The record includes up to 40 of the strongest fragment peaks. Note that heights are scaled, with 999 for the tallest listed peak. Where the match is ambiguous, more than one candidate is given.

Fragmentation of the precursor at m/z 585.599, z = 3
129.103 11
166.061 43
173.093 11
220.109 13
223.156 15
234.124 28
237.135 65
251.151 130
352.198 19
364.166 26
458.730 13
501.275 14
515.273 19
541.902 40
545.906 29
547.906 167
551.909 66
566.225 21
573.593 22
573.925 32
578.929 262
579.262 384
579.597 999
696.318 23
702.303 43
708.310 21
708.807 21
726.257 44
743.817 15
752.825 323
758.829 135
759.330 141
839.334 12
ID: IHTGEKSYIC[+57.0215]SDC[+57.0215]GK
Reliability: strong, 90%
Lower-ranked matches: none found
Mods: carbamidomethylation on C10 and carbamidomethylation on C13
Molecular formula: C72H115N21O26S2
Cleavages seen: 7 of 14
Marked peaks: y3 at 364.166; y5 at 566.225; y6 at 726.257; y7 at 839.334; y12++ at 702.303; y13++ at 752.825; y14+++ at 547.906; b2 at 251.151; b3 at 352.198; b8++ at 458.730; b9++ at 515.273; b12++ at 696.318; y1-H2O at 129.103; y13-H2O++ at 743.817; a2 at 223.156; parent-H2O+++ at 579.597

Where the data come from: Sample conditions: run type: standard. Frag. method: HCD. Material: synthetic peptides.